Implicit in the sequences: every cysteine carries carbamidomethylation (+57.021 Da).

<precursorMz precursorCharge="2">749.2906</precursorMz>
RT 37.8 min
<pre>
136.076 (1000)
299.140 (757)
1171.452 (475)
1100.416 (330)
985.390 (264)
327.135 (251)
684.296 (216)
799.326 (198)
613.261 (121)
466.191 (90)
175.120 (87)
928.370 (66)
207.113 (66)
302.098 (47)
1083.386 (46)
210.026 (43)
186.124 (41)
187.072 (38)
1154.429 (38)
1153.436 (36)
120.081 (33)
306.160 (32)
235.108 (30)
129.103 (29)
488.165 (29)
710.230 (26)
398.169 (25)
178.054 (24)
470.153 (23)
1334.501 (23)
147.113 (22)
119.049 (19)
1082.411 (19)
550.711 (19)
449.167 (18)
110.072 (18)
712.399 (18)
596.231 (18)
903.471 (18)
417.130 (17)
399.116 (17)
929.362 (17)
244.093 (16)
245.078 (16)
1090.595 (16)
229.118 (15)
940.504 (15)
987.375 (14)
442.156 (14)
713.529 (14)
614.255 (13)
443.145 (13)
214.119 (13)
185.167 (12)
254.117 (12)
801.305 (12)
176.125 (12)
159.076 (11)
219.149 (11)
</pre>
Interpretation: YYADGEDAFCMR
Probability: 0.99
Next best: nothing close
Modified residues: only the fixed ones | Mass error: -2.3 ppm | Intensity explained: 89% | From protein: N-acetyltransferase domain-containing protein (FUG_LOCUS34986, A0A2H3FF89) | Residues: 147-158 | Protein's organism: Gibberella zeae | Observed mass: 1496.567 Da | Stretches of unproven order: none
Identified fragments: immonium Y (136.076) | a2 (299.140) | y10 (1171.452) | y9 (1100.416) | y8 (985.390) | b2 (327.135) | y5 (684.296) | y6 (799.326) | y4 (613.261) | y3 (466.191) | y1 (175.120) | y7 (928.370) | internal YA-CO (207.113) | internal DGE (302.098) | y9-NH3 (1083.386) | internal AD (187.072) | y10-NH3 (1154.429) | y10-H2O (1153.436) | immonium F (120.081) | y2 (306.160) | internal YA (235.108) | b3 (398.169) | y9-H2O (1082.411) | y9^2 (550.711) | y3-NH3 (449.167) | y4-NH3 (596.231) | internal ADG (244.093) | internal ED (245.078) | y1 isotope (176.125) | internal AD-CO (159.076)

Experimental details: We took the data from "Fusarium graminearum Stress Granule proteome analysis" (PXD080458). Taxon: Fusarium graminearum. Digest: trypsin. Instrument for these spectra: Q Exactive.